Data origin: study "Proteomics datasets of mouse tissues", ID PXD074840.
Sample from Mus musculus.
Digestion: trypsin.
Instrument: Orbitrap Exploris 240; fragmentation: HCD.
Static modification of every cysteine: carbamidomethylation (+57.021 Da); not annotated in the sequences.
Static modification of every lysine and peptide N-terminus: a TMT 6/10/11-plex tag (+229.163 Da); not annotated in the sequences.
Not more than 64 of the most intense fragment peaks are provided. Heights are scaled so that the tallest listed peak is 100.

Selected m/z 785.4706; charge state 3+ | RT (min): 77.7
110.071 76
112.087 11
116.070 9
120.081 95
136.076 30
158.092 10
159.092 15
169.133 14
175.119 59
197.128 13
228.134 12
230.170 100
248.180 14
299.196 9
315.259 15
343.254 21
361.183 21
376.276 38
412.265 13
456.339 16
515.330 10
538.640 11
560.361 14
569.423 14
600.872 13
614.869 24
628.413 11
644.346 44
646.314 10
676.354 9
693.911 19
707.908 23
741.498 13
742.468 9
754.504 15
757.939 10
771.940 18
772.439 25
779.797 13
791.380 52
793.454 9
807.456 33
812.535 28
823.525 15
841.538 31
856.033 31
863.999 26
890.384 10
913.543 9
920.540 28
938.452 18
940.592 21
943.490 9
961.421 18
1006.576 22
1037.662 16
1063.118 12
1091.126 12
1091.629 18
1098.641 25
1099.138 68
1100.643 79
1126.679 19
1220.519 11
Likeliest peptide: LGEDLNKWQALLVQIR 99%
Mods: only the fixed ones; Calculated monoisotopic mass: 2353.3887 Da; Precursor mass error: +0.5 ppm; Share of listed intensity explained: 42%; Cleavages seen: 11 of 15; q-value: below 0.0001; From protein: Cytoplasmic dynein 1 heavy chain 1 (Dync1h1, Q9JHU4); Position in protein: 1070-1085; Taxon: Mus musculus; Precursor neutral mass: 2353.390 Da; Residues the ladder does not order: G2-E3, L5-N6, V13-I15
Interpreted peaks: 230.170 cleaved tag, 175.119 y1, 644.346 b4, 807.456 b10 2+, 856.033 y12 2+, 812.535 y7, 920.540 b12 2+, 863.999 b11 2+, 772.439 b9 2+ M+1, 614.869 b7 2+, 707.908 b8 2+, 1006.576 y15 2+, 343.254 b1, 940.592 y8, 1126.679 y9, 771.940 b9 2+, 159.092 imm W, 315.259 a1, 779.797 precursor-NH3 3+, 741.498 y6, 628.413 y5, 112.087 imm R-NH3, 515.330 y4, 158.092 y1-NH3, 742.468 y10 2+, 913.543 y13 2+